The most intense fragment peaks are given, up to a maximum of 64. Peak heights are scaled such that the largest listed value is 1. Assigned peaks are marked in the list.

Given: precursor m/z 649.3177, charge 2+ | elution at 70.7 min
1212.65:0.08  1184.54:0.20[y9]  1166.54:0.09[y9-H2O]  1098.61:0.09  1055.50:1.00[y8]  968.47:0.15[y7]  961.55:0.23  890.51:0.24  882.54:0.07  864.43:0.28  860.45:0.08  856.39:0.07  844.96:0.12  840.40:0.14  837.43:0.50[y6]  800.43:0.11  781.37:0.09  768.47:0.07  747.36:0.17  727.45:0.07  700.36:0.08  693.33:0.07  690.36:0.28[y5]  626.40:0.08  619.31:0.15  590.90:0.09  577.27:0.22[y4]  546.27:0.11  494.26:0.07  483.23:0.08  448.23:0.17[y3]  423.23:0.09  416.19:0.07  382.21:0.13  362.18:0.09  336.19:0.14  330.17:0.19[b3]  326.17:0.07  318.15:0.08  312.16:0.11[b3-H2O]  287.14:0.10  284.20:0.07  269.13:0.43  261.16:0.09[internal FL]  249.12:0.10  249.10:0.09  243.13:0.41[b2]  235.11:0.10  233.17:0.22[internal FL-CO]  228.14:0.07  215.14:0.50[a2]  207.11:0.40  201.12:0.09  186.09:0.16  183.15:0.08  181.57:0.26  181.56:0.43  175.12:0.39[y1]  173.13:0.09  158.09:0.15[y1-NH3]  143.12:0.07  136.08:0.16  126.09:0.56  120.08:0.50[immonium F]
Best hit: IESMFLESWR (prob. 99%)
Modified residues: none | Formula: C59H88N14O17S | Theoretical neutral mass: 1296.6173 Da | Mass error: +2.8 ppm | Intensity explained: 44% | Backbone bonds with an ion: 8 of 9 | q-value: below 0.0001 | From protein: Endoplasmic reticulum mannosyl-oligosaccharide 1,2-alpha-mannosidase (MNS1, P32906) | Position in protein: 42-51

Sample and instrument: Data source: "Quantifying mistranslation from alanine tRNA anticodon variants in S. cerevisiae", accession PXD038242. organism=Saccharomyces cerevisiae. Bead-beating lysis, reduction/alkylation, LysC digestion (or Sulfo-NHS acetylation plus trypsin for Lys variants), C18 stage-tip desalting; C18 nanoLC 95-min gradient, Orbitrap Eclipse data-dependent HCD MS/MS. Sample details: material: cells; medium: medium lacking leucine and uracil. The protease here was trypsin. Setup: Orbitrap Eclipse, HCD.